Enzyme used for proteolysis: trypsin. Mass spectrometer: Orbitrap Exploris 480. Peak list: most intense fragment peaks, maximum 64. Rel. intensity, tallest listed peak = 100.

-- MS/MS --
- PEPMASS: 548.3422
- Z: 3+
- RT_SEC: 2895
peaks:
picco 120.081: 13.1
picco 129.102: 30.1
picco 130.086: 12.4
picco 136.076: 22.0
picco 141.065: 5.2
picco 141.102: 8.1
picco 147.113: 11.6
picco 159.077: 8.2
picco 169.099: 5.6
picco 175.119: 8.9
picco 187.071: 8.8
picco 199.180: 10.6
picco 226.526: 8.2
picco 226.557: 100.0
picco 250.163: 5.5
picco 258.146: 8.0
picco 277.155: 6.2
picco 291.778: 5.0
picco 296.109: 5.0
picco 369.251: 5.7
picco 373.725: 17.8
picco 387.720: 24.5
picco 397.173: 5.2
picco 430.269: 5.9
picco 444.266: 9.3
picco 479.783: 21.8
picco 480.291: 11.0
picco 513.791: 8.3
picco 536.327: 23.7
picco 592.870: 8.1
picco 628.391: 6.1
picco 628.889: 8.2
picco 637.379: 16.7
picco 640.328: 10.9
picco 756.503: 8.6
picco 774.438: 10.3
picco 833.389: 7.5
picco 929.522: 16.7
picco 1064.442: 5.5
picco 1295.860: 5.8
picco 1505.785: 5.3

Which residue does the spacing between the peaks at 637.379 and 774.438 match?
Gap 137.059: histidine (H), residue mass 137.059.

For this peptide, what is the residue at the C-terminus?
K, lysine.

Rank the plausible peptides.
ARPVVGGHLALLALQK, probability 99%

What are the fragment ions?
mz,ion
129.102,y1-H2O
130.086,y1-NH3
147.113,y1
258.146,y2-NH3
369.251,internal ALLA
387.720,b8++
444.266,b9++
479.783,b10++
536.327,b11++
592.870,b12++
628.391,b13++
628.889,b13++ isotope
637.379,b7
756.503,y7
774.438,b8

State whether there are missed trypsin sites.
Zero missed sites.

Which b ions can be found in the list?
b7, b8, b9, b10, b11, b12 and b13.

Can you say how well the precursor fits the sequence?
Theoretical m/z 548.3420; mass error +0.3 ppm.